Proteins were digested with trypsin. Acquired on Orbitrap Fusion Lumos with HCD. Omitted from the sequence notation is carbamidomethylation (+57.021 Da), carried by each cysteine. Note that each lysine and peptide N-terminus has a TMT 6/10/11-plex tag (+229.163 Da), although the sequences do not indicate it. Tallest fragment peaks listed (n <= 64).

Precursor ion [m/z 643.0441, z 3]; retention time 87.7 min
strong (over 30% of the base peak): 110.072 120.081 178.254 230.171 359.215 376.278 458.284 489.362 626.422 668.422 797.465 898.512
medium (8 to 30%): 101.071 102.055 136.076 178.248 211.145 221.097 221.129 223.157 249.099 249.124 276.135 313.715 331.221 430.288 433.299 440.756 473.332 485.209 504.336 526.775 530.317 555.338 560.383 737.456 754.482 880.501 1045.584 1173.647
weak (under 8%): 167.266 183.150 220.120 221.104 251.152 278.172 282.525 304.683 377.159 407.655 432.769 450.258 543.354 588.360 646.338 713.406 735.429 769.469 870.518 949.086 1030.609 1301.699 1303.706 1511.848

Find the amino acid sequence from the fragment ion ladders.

Precursor at m/z 643.0441 and 3+, hence neutral mass 1926.110 Da.

y ladder from the C-terminus, baseline water + proton = 19.018:
y1 376.278: +357.260 = K(+229.16)
y2 489.362: +113.084 = L/I
y3 626.422: +137.060 = H
y4 754.482: +128.060 = Q
How far from the last y ion to MH+? 1172.64 = residues not identified by this step

b ladder, starting at 1.007 for a proton, read from the N-terminus:
b1 359.215: +358.208 = E with the terminal +229.16
b2 458.284: +99.069 = V
b3 555.338: +97.054 = P
b4 668.422: +113.084 = L/I
b5 797.465: +129.043 = E
b6 898.512: +101.047 = T
b7 1045.584: +147.072 = F
b8 1173.647: +128.063 = Q
b9 1301.699: +128.052 = Q
Difference between MH+ less water and the last b ion: 607.41 = residues not identified by this step

Record: peptide EVPLETFQQHIK, matched; mass 1926.098 Da, calculated. Caveat: nothing in these steps tells L from I.

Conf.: 0.99
Fragment annotation: 101.071 (Q immonium), 102.055 (E immonium), 110.072 (H immonium), 120.081 (F immonium), 183.150 (internal PL-CO), 211.145 (internal PL), 221.129 (internal TF-CO), 223.157 (internal HI-CO), 230.171 (whole tag), 249.124 (internal TF), 251.152 (internal HI), 276.135 (internal FQ), 313.715 (y3++), 331.221 (a1), 359.215 (b1), 376.278 (y1), 430.288 (a2), 458.284 (b2), 489.362 (y2), 555.338 (b3), 626.422 (y3), 668.422 (b4), 735.429 (y10++), 737.456 (y4-NH3), 754.482 (y4), 769.469 (a5), 797.465 (b5), 870.518 (a6), 880.501 (b6-H2O), 898.512 (b6), 1045.584 (b7), 1173.647 (b8), 1301.699 (b9)